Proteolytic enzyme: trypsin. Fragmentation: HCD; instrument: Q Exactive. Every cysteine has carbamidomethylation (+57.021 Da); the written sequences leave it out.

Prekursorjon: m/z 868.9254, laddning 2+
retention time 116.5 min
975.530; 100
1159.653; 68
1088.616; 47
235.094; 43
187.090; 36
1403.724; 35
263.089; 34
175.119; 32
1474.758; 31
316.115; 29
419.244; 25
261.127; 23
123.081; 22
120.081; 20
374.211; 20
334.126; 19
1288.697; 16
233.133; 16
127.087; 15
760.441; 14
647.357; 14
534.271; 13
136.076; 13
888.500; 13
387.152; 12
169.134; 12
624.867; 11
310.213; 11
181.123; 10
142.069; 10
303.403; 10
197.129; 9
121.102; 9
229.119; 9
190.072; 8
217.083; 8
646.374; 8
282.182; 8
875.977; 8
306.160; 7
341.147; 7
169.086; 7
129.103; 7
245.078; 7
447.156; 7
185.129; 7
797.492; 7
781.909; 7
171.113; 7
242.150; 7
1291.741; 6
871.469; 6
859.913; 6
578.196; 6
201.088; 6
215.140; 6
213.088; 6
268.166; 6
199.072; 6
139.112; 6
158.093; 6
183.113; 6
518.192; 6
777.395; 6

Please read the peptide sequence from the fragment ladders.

The 2+ precursor ion, m/z 868.9254, has neutral mass 1735.836 Da.

y series | from C-terminus | start H2O + H+ (19.018):
y1 175.119: +156.101 = R
y2 306.160: +131.041 = M
y3 419.244: +113.084 = L/I
y4 534.271: +115.027 = D
y5 647.357: +113.086 = L/I
y6 760.441: +113.084 = L/I
y7 888.500: +128.059 = Q
y8 975.530: +87.030 = S
y9 1088.616: +113.086 = L/I
y10 1159.653: +71.037 = A
y11 1288.697: +129.044 = E
y12 1403.724: +115.027 = D
y13 1474.758: +71.034 = A
Last y ion to whole peptide (MH+): 262.09 = a gap that could be D + F, or M + M

Stepping through the b ions from the N-terminus, beginning from a proton (1.007):
b2 263.089: +262.082 = a gap that could be D + F, or D + M(+15.99), or M + M
b3 334.126: +71.037 = A
b5 578.196: +244.070 = a gap that could be D + E, or M(+15.99) + P

That gives (262.082 Da)ADEALSQLLDLMR; these steps do not settle the rest. L is written for L/I.

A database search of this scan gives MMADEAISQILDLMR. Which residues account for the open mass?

262.082 Da is MM, whose residues add up to 262.081.
The whole peptide comes to 1735.831 Da, against 1735.836 measured.

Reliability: very strong, 99%
Assignments:
ion	m/z
y1 +R	175.119
y2 +M	306.160
y3 +L	419.244
y4 +D	534.271
y5 +L	647.357
y6 +I	760.441
y7 +Q	888.500
y8 +S	975.530
y9 +I	1088.616
y10 +A	1159.653
y11 +E	1288.697
y12 +D	1403.724
y13 +A	1474.758
b2 +MM	263.089
b3 +A	334.126
b5 +DE	578.196
y1-NH3	158.093
y7-NH3	871.469
b2-H2O	245.078
b3-H2O	316.115
a2	235.094
precursor-H2O++	859.913
int(AI)	185.129
int(EA)	201.088
int(LD)	229.119
int(QI)	242.150
int(ADEA)	387.152
int(MADE)	447.156